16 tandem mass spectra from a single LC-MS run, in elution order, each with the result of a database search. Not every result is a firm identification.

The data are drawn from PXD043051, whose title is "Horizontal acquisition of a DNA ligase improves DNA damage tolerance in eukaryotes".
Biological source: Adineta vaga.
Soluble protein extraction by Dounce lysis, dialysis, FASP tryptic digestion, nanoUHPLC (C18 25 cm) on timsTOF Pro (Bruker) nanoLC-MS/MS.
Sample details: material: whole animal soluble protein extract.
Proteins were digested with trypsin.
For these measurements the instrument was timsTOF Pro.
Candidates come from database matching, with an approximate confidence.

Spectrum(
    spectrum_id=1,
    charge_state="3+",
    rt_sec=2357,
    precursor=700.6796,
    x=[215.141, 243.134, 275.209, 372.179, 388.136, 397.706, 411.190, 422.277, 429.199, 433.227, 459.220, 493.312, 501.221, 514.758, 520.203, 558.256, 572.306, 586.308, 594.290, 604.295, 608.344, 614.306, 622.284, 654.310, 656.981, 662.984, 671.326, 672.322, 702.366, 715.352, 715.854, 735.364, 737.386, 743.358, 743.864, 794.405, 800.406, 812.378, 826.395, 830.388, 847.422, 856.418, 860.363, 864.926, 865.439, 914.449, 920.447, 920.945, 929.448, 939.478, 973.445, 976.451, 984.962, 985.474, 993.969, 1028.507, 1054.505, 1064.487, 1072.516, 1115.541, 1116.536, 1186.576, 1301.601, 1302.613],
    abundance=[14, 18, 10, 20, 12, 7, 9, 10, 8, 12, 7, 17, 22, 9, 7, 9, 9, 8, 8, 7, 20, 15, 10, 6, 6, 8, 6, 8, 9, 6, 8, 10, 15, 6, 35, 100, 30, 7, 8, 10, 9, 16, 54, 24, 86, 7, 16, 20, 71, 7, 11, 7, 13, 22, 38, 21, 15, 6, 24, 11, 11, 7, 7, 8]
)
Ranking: no peptide assigned

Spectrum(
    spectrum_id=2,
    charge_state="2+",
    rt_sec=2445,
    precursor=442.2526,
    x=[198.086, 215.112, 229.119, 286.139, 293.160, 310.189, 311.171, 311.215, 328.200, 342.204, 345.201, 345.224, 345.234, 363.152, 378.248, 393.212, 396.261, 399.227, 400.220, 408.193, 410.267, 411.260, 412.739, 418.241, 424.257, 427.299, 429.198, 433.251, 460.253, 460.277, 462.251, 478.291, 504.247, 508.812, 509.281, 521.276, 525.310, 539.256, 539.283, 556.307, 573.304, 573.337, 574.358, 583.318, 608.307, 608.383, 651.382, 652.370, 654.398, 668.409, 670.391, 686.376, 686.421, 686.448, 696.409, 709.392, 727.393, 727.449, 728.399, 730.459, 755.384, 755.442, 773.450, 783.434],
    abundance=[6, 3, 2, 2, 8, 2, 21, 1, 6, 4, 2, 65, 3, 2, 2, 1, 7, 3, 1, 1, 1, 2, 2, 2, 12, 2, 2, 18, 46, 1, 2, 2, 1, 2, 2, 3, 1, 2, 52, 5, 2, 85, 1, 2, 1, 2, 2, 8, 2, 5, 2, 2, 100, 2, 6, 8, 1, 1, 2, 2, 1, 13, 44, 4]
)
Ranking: {"QS[Dehydrated]IIDLGR": "toss-up", "QS[Dehydrated]ILDLGR": "toss-up"}
The I/L forms fit the peaks equally well.
Assignments, taking the likeliest candidate: 686.42: y(6), 573.34: y(5), 345.22: y(3), 539.28: b(5), 460.25: y(4), 311.17: b(3), 433.25: prec-H2O^2, 755.44: y(7), 424.26: b(4), 293.16: b(3)-H2O, 709.39: b(7), 652.37: b(6), 396.26: a(4), 328.20: y(3)-NH3, 198.09: b(2), 556.31: y(5)-NH3, 668.41: y(6)-H2O, 342.20: int(IID), 399.23: int(IDLG), 521.28: b(5)-H2O, 215.11: y(2)-NH3, 229.12: int(ID), 286.14: int(DLG)

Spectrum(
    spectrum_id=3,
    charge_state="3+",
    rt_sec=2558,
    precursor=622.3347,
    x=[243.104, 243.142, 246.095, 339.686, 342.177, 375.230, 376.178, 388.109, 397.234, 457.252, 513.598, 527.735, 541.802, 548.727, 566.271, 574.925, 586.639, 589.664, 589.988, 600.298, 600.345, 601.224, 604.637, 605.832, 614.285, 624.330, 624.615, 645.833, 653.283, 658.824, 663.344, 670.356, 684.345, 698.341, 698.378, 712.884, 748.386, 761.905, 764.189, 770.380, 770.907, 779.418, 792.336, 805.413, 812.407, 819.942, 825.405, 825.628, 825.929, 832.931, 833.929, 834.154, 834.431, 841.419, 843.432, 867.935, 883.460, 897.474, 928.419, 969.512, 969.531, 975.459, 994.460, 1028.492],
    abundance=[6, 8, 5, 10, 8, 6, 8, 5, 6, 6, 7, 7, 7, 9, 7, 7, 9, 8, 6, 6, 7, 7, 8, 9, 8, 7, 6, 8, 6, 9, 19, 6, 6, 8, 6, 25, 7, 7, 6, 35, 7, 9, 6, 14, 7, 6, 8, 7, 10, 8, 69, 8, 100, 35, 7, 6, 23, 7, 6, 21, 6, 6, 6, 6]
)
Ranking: {"VVGANVDQLKAD[Methyl]IESHR": "toss-up", "VVGANVDQLKADIE[Methyl]SHR": "long shot"}
Too few site-determining ions to place the modification firmly.
Assignments, taking the likeliest candidate: 834.43: y(15)^2 iso1, 833.93: y(15)^2, 841.42: y(7), 770.38: y(6), 712.88: y(12)^2, 883.46: y(16)^2, 969.51: y(8), 663.34: y(11)^2, 805.41: y(14)^2, 605.83: y(10)^2, 342.18: int(VGAN), 541.80: y(9)^2

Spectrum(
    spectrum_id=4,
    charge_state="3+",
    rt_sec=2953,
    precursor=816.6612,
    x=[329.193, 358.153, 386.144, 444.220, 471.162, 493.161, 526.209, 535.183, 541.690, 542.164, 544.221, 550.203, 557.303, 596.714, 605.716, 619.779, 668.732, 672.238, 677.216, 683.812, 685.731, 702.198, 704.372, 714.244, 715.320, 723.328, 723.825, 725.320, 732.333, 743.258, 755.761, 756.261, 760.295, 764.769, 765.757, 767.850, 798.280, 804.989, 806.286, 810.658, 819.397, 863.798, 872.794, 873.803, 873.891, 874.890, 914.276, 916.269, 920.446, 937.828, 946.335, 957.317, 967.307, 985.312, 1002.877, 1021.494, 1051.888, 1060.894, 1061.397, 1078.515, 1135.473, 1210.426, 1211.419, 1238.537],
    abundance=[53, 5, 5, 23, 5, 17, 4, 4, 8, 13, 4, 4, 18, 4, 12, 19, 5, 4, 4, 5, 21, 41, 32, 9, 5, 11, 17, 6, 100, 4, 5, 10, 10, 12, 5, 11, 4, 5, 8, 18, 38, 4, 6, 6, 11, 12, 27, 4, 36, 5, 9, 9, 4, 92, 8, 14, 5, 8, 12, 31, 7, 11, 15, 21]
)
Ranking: {"DC[Carbamidomethyl]HEC[Carbamidomethyl]PDAPQC[Carbamidomethyl]GTTDFLDPGR": "toss-up", "DC[Carbamidomethyl]HEC[Carbamidomethyl]PEGPQC[Carbamidomethyl]GTTDFLDPGR": "long shot", "DC[Carbamidomethyl]HEC[Carbamidomethyl]PDAPQC[Carbamidomethyl]GTESFLDPGR": "long shot"}
More than one peptide fits the precursor and some of the fragments.
Assignments, taking the likeliest candidate: 732.33: y(13)^2, 985.31: b(8), 329.19: y(3), 702.20: b(5), 819.40: y(7), 920.45: y(8), 704.37: y(6), 1078.52: y(10), 914.28: b(7), 444.22: y(4), 1238.54: y(11), 685.73: b(11)^2, 619.78: y(11)^2, 810.66: prec-H2O^3, 557.30: y(5), 723.83: y(13)-NH3^2, 493.16: b(8)^2, 1021.49: y(9), 542.16: b(4), 605.72: b(10)^2, 764.77: b(13)^2, 873.89: y(16)^2, 1210.43: b(10), 723.33: y(13)-H2O^2, 767.85: y(14)^2, 714.24: b(12)^2, 946.34: b(16)^2, 957.32: a(8), 541.69: b(9)^2, 806.29: b(14)-H2O^2, 1002.88: b(17)^2, 872.79: b(15)^2, 755.76: b(13)-H2O^2, 683.81: y(12)^2, 937.83: b(16)-NH3^2, 1051.89: b(18)-NH3^2, 967.31: b(8)-H2O, 596.71: b(10)-H2O^2, 863.80: b(15)-H2O^2, 544.22: int(PQC[Carbamidomethyl]GT), 677.22: b(11)-NH3^2

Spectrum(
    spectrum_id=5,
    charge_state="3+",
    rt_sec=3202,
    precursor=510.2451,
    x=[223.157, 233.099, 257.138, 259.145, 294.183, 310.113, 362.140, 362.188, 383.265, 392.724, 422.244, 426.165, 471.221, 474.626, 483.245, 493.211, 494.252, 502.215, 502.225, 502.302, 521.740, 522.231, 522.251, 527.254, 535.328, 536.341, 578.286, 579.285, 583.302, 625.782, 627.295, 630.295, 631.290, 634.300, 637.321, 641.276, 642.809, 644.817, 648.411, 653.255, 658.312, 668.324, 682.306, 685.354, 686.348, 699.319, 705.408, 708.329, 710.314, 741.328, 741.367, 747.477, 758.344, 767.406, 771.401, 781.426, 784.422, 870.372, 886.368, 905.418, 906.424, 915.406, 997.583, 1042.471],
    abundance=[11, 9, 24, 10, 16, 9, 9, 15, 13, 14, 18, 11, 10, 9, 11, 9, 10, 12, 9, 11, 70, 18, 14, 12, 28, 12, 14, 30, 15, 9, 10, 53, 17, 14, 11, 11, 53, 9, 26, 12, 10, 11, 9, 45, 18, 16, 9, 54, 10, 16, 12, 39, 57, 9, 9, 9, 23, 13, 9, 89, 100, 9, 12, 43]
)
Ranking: unidentified

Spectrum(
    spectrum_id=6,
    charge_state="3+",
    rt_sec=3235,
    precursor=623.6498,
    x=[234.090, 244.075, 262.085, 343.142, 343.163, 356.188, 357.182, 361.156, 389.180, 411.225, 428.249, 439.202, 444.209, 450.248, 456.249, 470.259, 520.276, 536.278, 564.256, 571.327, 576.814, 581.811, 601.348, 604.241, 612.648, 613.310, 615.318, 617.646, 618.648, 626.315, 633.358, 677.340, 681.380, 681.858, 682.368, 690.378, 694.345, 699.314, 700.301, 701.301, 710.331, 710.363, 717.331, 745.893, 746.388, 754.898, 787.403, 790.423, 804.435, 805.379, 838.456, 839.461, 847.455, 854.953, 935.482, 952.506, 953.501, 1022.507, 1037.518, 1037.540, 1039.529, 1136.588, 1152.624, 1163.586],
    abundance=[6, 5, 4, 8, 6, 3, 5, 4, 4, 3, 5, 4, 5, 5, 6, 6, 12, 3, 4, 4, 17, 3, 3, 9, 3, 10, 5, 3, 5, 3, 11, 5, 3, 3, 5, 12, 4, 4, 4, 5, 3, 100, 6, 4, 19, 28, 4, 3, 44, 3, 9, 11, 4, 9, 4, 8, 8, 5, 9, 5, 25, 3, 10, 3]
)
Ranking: unidentified

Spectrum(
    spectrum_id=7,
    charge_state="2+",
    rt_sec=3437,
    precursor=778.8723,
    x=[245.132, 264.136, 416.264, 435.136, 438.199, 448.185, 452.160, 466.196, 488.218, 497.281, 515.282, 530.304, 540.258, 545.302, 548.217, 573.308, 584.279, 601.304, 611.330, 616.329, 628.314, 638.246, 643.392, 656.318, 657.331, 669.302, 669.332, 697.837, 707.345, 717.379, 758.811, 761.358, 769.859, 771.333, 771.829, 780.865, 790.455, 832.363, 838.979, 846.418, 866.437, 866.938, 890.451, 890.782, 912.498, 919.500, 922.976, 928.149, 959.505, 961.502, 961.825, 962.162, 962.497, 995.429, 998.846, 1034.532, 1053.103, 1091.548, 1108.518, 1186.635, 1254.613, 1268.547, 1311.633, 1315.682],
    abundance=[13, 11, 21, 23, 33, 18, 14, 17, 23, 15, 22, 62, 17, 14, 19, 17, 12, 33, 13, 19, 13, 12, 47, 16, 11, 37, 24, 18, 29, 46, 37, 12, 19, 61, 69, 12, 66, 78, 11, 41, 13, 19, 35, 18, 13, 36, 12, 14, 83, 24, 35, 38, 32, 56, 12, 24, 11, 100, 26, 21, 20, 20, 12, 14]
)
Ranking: {"GSTGYGDEFLNQIR": "likely"}
Assignments: 1091.55: y(9), 790.46: y(6), 530.30: y(4), 643.39: y(5), 919.50: y(7), 438.20: a(5), 1034.53: y(8), 416.26: y(3), 1254.61: y(10), 769.86: prec-H2O^2, 697.84: y(12)-H2O^2, 448.19: b(5)-H2O, 466.20: b(5), 656.32: y(11)^2, 638.25: b(7), 1311.63: y(11)

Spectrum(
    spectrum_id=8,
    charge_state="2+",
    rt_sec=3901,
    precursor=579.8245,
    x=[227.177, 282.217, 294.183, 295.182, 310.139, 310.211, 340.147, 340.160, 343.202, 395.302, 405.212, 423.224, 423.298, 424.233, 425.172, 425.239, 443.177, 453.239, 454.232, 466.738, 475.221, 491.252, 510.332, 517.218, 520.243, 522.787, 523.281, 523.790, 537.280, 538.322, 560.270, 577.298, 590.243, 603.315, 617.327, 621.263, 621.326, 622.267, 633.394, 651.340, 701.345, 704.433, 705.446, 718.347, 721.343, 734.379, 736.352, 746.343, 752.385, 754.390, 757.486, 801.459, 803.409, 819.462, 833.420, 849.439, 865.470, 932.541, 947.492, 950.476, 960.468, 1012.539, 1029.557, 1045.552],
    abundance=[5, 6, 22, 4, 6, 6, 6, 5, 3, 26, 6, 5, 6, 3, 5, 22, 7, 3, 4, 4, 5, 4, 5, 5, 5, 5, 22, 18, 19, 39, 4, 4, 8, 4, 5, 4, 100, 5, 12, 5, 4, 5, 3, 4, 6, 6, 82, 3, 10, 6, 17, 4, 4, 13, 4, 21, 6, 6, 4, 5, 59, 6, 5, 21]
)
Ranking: {"LLT[Dehydrated]IDPTEFK": "very likely"}
Assignments: 621.33: y(5), 736.35: y(6), 538.32: b(5), 395.30: a(4), 523.28: y(9)^2, 425.24: int(LT[Dehydrated]ID), 294.18: y(2), 849.44: y(7), 1045.55: y(9), 443.18: int(DPTE), 310.21: b(3), 405.21: y(3)-H2O, 423.30: b(4), 1012.54: b(9), 865.47: b(8), 282.22: a(3), 510.33: a(5), 475.22: int(PTEF), 227.18: b(2), 423.22: y(3), 466.74: y(8)^2, 718.35: y(6)-H2O, 603.32: y(5)-H2O

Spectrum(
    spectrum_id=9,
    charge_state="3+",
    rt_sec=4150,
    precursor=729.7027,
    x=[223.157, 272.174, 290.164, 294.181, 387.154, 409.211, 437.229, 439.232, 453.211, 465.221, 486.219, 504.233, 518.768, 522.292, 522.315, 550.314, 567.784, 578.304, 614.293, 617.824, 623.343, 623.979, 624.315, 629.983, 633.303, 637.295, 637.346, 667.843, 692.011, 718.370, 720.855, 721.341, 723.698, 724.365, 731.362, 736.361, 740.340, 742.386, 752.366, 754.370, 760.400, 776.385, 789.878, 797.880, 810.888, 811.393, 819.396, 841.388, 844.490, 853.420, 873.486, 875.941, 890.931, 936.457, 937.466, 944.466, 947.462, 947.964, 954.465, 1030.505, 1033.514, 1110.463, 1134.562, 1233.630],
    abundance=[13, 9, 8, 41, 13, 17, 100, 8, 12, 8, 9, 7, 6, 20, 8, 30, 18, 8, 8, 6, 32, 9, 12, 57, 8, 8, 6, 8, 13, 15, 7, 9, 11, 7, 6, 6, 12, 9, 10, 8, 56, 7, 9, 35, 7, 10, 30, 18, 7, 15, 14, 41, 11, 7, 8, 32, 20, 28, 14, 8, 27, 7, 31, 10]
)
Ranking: {"IWRIN[Ammonia-loss]NTTATC[Carbamidomethyl]LHTIDFK": "long shot", "IWRINN[Ammonia-loss]TTATC[Carbamidomethyl]LHTIDFK": "long shot"}
Too few site-determining ions to place the modification firmly.
Assignments, taking the likeliest candidate: 629.98: y(16)^3, 760.40: y(6), 294.18: y(2), 623.34: y(5), 944.47: y(16)^2, 1134.56: y(9), 947.96: b(16)^2 iso1, 1033.51: y(8), 947.46: b(16)^2, 522.29: y(4), 567.78: y(9)^2, 409.21: y(3), 873.49: y(7), 692.01: y(17)^3, 723.70: prec-H2O^3, 752.37: y(13)-H2O^2, 742.39: y(6)-H2O, 272.17: a(2), 518.77: b(9)-NH3^2

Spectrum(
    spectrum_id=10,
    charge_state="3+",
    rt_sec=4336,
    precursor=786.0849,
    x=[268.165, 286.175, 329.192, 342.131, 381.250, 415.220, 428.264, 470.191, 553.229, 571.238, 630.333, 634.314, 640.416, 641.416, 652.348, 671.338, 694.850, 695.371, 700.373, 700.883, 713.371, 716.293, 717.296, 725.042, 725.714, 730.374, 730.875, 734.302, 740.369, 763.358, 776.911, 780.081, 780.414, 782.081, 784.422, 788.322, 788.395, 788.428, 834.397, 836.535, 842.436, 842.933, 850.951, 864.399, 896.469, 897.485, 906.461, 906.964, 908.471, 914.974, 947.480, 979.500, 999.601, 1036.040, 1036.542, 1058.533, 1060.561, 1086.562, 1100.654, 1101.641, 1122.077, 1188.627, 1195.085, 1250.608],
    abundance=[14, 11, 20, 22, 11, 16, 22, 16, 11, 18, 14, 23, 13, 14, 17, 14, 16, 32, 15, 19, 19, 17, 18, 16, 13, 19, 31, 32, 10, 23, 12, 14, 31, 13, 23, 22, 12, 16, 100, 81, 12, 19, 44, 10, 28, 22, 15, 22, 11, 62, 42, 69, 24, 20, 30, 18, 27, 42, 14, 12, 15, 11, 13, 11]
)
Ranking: none found

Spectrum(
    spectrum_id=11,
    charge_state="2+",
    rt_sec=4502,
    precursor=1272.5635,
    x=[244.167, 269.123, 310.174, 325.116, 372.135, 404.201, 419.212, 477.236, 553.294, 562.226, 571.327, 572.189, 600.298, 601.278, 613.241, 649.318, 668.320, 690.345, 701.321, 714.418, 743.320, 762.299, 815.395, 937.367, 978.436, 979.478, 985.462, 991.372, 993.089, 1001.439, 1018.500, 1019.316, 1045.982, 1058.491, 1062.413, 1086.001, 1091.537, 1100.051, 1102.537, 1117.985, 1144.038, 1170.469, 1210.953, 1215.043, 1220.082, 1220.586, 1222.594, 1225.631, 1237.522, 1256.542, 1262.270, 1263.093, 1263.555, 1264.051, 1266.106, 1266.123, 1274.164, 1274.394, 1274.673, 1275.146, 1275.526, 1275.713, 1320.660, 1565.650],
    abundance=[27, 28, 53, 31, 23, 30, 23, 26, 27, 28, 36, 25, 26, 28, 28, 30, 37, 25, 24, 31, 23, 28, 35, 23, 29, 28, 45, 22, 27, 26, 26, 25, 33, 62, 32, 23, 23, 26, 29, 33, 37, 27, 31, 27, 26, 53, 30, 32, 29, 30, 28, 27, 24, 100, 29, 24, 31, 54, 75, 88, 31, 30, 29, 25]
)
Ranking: {"DEDTLGQN[Deamidated]DAYVELYFDKDYK as its M+2 isotope": "toss-up", "DEDTLGQ[Deamidated]NDAYVELYFDKDYK as its M+2 isotope": "long shot", "DEDTLGQNDAYVELYFDKDYK as its M+3 isotope": "long shot"}
Deamidation and a 13C precursor both add about 1 Da.
Assignments, taking the likeliest candidate: 310.17: y(2), 1220.59: y(9), 668.32: y(5), 815.40: y(6), 613.24: b(6)-H2O, 553.29: y(4), 1091.54: y(8)

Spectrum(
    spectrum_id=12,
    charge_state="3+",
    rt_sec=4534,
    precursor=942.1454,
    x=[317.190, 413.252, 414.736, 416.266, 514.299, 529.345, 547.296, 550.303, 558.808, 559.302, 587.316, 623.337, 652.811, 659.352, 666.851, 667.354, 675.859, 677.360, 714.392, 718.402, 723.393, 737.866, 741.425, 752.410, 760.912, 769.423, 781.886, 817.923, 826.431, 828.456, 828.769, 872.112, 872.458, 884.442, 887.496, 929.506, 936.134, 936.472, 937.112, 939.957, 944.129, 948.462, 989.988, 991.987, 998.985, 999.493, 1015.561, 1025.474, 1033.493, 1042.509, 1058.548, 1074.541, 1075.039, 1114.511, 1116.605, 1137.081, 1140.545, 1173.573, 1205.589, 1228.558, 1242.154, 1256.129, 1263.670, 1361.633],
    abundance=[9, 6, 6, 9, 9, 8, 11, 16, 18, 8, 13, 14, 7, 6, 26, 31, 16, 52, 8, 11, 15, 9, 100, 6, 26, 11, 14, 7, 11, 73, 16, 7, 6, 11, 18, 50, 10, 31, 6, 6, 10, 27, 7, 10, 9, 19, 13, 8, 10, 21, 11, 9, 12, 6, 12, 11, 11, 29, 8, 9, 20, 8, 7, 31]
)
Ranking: unidentified

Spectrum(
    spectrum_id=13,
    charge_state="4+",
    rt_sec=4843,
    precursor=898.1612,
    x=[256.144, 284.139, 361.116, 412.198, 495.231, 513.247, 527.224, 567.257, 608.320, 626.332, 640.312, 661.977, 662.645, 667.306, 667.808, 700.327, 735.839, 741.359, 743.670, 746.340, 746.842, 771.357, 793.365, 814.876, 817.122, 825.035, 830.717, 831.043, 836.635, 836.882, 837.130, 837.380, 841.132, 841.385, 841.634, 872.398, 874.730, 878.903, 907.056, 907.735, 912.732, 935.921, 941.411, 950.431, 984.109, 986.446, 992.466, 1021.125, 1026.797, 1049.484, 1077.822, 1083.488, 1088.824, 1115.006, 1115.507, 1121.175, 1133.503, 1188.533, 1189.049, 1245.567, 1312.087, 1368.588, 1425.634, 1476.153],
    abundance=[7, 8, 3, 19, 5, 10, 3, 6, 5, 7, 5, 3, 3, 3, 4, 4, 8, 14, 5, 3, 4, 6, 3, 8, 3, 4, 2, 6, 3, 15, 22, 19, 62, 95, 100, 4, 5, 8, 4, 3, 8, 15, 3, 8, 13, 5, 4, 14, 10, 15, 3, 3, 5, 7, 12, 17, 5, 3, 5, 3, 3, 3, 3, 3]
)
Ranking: no confident match

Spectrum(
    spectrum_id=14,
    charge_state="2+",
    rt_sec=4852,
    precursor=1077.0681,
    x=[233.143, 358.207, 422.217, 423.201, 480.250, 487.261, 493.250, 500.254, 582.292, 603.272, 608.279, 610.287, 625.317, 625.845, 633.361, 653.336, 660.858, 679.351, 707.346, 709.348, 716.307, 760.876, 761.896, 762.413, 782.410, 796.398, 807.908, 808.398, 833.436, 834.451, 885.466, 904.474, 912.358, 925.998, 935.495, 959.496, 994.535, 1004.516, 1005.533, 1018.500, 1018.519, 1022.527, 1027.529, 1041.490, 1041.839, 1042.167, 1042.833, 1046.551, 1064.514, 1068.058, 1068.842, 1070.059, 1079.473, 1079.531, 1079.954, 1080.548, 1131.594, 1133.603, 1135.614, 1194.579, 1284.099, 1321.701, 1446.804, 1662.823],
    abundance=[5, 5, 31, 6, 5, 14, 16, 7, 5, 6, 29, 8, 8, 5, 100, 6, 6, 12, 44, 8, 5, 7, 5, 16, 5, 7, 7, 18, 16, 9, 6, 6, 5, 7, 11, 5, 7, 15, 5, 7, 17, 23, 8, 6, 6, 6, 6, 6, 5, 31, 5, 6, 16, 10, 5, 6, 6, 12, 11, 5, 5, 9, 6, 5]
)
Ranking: {"IGGAH[Oxidation]ADVATLLNAAEPLFEK": "long shot"}
Assignments: 633.36: y(5), 1068.06: prec-H2O^2, 1022.53: b(11), 808.40: b(9), 1018.52: y(9), 833.44: y(7), 762.41: y(6), 1004.52: b(11)-H2O, 1135.61: b(12), 760.88: b(16)^2, 994.54: a(11), 904.47: y(8), 660.86: b(14)^2, 1131.59: y(10)

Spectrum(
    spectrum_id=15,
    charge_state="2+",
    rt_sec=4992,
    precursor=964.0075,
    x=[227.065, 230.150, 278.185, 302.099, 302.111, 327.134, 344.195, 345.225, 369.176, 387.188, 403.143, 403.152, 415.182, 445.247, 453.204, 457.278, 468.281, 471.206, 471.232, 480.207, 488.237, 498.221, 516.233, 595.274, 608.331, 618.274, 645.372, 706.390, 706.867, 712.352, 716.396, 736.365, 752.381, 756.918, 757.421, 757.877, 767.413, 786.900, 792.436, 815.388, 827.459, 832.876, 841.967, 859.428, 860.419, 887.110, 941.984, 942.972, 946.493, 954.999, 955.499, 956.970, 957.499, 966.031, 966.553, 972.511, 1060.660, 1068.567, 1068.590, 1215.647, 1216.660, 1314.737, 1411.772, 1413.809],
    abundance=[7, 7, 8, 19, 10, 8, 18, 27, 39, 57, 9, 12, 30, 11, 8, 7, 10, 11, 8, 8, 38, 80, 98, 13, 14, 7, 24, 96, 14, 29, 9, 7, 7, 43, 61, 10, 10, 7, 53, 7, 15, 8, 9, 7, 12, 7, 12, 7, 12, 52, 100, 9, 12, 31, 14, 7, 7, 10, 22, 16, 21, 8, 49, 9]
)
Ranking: {"EDGLTPVFIYFK[Carbamidomethyl]DGLR": "likely"}
Assignments: 955.50: y(7), 516.23: b(5), 706.39: y(11)^2, 498.22: b(5)-H2O, 757.42: y(12)^2 iso1, 387.19: a(4), 792.44: y(6), 955.00: prec-H2O^2, 1411.77: y(11), 756.92: y(12)^2, 488.24: a(5), 415.18: b(4), 712.35: b(7), 345.23: y(3), 645.37: y(5), 1068.59: y(8), 1216.66: y(9) iso1, 302.10: b(3), 344.20: int(PVF), 1215.65: y(9), 608.33: y(9)^2, 595.27: b(6)-H2O, 445.25: int(TPVF), 767.41: int(PVFIYF), 841.97: y(14)^2, 1314.74: y(10), 457.28: int(PVFI), 972.51: b(9), 859.43: b(8), 227.07: b(2)-H2O

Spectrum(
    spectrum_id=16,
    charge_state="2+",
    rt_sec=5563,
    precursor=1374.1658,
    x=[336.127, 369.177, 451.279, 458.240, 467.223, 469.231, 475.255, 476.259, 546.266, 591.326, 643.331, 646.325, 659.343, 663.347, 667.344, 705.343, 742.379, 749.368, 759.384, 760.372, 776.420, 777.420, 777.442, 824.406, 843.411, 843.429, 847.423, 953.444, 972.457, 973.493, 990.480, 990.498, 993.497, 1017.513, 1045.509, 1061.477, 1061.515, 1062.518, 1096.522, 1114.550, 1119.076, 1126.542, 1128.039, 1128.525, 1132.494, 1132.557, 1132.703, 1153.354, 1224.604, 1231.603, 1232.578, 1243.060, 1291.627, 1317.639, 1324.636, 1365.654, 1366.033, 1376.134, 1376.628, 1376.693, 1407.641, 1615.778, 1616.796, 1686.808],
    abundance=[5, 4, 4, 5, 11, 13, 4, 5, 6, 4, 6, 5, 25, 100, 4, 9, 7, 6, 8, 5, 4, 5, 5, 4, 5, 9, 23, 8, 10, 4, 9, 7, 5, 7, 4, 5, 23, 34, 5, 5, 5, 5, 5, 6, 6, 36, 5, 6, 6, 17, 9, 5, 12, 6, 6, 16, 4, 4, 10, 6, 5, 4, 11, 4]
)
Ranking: {"DGIPIYTTEAAPIN[Deamidated]GYYMIPVYER": "likely"}
Assignments: 663.35: y(5), 1132.56: b(11), 659.34: b(6), 1061.52: b(10), 1231.60: y(21)^2, 1365.65: prec-NH3^2, 467.22: y(3), 972.46: b(9)-H2O, 705.34: int(PIYTTE), 990.48: b(9), 843.43: b(8)-H2O, 742.38: b(7)-H2O, 1114.55: b(11)-H2O, 1126.54: y(19)^2, 646.33: y(5)-NH3, 776.42: y(6), 1615.78: y(13), 1686.81: y(14), 369.18: int(EAAP), 475.26: int(PIYT)